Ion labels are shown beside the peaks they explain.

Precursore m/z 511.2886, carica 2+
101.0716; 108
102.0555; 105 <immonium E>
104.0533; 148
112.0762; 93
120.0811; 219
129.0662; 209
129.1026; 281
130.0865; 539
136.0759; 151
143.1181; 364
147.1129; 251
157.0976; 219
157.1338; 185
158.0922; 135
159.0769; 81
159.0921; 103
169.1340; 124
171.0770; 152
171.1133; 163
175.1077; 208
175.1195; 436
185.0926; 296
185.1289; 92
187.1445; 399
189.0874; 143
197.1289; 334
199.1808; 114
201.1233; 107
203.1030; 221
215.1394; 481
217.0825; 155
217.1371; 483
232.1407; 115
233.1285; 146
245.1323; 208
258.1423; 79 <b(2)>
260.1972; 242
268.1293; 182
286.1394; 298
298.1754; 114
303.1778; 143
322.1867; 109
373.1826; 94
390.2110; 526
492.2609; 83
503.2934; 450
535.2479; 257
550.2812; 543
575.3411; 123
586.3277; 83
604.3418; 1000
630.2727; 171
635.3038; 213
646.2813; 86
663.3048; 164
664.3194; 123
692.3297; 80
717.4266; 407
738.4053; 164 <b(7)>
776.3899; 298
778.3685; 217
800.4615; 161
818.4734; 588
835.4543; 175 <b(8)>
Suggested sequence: KEGKPTPPAP (50%); alternatively something else (50%)

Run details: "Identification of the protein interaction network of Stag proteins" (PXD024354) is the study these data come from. In terms of species, the sample is from Homo sapiens. Sample details: strain: HCT116 RAD21-mAID-mClover OsTIR1; material: chromatin-bound protein immunoprecipitate. Proteins were digested with trypsin. Spectra from Q Exactive. Multiply charged fragments may be listed at their singly charged m/z, since the data were charge-deconvoluted.